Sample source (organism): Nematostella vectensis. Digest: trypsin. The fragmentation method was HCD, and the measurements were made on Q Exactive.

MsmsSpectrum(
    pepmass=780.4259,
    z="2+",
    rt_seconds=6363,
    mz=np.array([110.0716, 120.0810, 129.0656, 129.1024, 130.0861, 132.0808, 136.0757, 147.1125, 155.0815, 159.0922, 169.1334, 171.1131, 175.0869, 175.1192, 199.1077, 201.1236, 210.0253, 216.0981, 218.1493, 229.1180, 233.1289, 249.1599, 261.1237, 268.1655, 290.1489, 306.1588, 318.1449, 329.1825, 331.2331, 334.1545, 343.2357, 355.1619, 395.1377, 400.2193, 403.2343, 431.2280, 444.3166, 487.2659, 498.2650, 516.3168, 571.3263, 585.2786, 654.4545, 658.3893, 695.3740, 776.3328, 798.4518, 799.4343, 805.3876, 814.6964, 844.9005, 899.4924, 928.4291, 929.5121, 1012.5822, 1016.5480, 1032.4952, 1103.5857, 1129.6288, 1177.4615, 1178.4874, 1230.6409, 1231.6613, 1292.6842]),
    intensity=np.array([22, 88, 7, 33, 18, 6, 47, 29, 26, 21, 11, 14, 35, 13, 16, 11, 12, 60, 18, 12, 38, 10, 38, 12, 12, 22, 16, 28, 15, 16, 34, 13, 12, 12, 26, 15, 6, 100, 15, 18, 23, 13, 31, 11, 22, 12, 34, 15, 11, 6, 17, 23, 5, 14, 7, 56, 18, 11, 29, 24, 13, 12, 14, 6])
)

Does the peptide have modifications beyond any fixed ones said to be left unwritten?
Yes. What should be reported: carbamidomethylation on C7.

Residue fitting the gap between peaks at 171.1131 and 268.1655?
The observed gap, 97.0524, agrees with the residue mass of proline (P), 97.0528.

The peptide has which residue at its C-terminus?
Lysine, i.e. K.

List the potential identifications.
LGPYLSC[Carbamidomethyl]DPILLAK [high, 99%]

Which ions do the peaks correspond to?
y1-H2O 129.1024, y1-NH3 130.0861, immonium Y 136.0757, y1 147.1125, b2 171.1131, y2-NH3 201.1236, y2 218.1493, b3 268.1655, internal GPY 318.1449, y3 331.2331, a4 403.2343, b4 431.2280, y4 444.3166, y6 654.4545, y12++ 695.3740, y8 929.5121, y9 1016.5480, y10 1129.6288, y11 1292.6842